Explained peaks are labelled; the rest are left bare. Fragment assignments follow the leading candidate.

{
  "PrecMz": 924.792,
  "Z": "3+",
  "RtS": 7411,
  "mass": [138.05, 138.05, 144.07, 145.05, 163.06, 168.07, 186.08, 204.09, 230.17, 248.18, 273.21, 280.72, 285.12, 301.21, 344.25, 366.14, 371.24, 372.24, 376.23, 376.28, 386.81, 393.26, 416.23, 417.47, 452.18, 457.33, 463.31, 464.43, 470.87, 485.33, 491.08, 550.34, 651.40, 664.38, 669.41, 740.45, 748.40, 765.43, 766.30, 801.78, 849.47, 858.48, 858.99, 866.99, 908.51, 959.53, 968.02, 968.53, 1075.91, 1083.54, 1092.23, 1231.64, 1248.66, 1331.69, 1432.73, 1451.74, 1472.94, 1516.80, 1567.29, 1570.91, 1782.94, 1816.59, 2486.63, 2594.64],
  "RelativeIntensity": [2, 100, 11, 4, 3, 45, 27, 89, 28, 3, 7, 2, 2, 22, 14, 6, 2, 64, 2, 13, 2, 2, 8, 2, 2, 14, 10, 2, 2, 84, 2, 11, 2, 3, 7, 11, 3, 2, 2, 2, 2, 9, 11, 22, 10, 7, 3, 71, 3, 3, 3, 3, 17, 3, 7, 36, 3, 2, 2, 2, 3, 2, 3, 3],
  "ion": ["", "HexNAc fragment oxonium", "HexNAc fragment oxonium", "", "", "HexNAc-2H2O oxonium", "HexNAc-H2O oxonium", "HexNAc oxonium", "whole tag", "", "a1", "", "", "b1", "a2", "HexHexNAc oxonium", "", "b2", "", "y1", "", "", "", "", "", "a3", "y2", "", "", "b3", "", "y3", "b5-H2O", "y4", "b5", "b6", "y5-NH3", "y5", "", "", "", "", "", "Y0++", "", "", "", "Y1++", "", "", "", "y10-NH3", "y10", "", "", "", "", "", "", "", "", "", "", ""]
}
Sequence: [TMT6plex]-AAIPSALDTNSSK[TMT6plex], glycosylated (about 1038 Da of glycan, composition uncertain), taking the precursor as the M+1 isotope peak
How sure: 90%

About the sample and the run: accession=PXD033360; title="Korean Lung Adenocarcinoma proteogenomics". The analysed material came from Homo sapiens. Conditions of this sample: material: lung tissue; clinical group: never-smoker lung adenocarcinoma without EGFR or ALK alteration; extract: tryptic peptides, high-pH reversed-phase fraction, global proteome; fraction: 20. The proteins underwent trypsin digestion. Instrument: Q Exactive; fragmentation: HCD.